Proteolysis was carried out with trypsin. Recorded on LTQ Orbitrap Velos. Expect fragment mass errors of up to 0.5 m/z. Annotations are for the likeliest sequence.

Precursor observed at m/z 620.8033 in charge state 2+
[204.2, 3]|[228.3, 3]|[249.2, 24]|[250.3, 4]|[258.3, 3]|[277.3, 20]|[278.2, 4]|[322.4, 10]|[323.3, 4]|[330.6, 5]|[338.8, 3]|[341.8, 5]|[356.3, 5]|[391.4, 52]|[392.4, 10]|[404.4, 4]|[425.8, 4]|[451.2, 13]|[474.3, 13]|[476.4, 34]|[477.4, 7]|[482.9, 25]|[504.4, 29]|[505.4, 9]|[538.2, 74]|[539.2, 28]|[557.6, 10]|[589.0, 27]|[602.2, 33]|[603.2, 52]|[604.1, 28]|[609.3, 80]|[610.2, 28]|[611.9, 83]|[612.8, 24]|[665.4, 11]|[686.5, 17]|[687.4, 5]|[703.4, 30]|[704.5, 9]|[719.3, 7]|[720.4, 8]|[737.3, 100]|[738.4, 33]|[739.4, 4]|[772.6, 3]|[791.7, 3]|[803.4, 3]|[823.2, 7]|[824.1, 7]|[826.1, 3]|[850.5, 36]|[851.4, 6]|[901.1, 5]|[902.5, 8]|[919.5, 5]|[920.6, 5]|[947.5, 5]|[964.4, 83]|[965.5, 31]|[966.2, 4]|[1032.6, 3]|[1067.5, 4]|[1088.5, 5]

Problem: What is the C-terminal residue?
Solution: R = arginine.

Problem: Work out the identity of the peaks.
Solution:
y3 +EM(+15.99)R	451.2
y4 +S	538.2
y5 +A	609.3
y6 +Q	737.3
y7 +I	850.5
y7²⁺	425.8
y8 +N	964.4
y8²⁺	482.9
b2 +YI	277.3
b4 +NI	504.4
b6 +QA	703.4
b8 +SE	919.5
y6-H2O	719.3
y6-NH3	720.4
y8-NH3	947.5
b6-NH3	686.5
b8-NH3	902.5
a2	249.2
precursor-H2O²⁺	611.9
b4 iso1	505.4
y4 iso1	539.2
y5 iso1	610.2
b6-NH3 iso1	687.4
b6 iso1	704.5
y6 iso1	738.4
y7 iso1	851.4
y8 iso1	965.5

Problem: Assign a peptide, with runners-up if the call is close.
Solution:
1) YINIQASEM(+15.99)R - 0.99

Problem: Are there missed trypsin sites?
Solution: No missed cleavages.

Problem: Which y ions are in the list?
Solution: y3, y4, y5, y6, y7 and y8.